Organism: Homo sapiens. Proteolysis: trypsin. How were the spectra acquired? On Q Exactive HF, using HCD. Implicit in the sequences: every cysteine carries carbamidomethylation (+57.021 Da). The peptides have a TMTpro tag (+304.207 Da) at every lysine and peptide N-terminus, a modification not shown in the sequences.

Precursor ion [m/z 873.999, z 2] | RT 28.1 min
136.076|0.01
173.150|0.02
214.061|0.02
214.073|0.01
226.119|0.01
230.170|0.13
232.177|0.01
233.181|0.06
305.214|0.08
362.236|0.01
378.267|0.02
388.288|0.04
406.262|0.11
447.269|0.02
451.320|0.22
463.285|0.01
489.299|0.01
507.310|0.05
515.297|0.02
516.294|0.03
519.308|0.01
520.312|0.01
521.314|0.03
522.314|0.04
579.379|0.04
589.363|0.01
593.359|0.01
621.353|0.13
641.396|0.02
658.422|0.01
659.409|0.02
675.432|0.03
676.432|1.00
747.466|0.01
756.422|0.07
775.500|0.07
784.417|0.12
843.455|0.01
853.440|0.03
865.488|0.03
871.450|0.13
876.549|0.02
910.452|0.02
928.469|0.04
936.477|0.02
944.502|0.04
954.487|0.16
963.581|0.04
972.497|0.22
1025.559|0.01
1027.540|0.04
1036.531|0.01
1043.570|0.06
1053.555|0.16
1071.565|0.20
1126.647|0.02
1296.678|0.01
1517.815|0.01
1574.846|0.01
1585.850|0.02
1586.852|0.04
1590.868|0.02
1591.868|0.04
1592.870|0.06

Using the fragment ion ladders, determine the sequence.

Precursor m/z = 873.999, charge = 2+, neutral mass = 1745.983 Da.

Reading the y ions from the C-terminus, with water plus a proton (19.018) as the start:
y1 451.320: +432.302 = K(+304.21)
y2 579.379: +128.059 = Q
y3 676.432: +97.053 = P
y4 775.500: +99.068 = V
y5 876.549: +101.049 = T
y6 963.581: +87.032 = S
y7 1126.647: +163.066 = Y
Subtract the last y ion from the whole peptide (MH+): 620.34 = perhaps C(+57.02) + R, after taking off the terminal +304.21 (order unknown)

Beginning at a proton (1.007), read the b ions from the N-terminus:
b1 406.262: +405.255 = T with the terminal +304.21
b2 507.310: +101.048 = T
b3 621.353: +114.043 = N
b4 784.417: +163.064 = Y
b5 871.450: +87.033 = S
b6 972.497: +101.047 = T
b7 1071.565: +99.068 = V
b9 1296.678: +225.113 = perhaps P + Q (order unknown)
Subtracting water and the last b ion from MH+: 432.30 = K(+304.21)

This spectrum was matched to TTNYSTVPQK, which has a computed mass of 1745.981 Da.

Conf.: 99%
Peak annotations:
Y immonium 136.076
internal PQ 226.119
tag ion 305.214
a1 378.267
b1 406.262
y1 451.320
b2-H2O 489.299
b2 507.310
y2 579.379
a3 593.359
b3 621.353
y3-H2O 658.422
y3-NH3 659.409
y3 676.432
a4 756.422
y4 775.500
b4 784.417
a5 843.455
b5-H2O 853.440
parent-NH3^2 865.488
b5 871.450
y5 876.549
a6 944.502
b6-H2O 954.487
y6 963.581
b6 972.497
a7 1043.570
b7-H2O 1053.555
b7 1071.565
y7 1126.647
b9 1296.678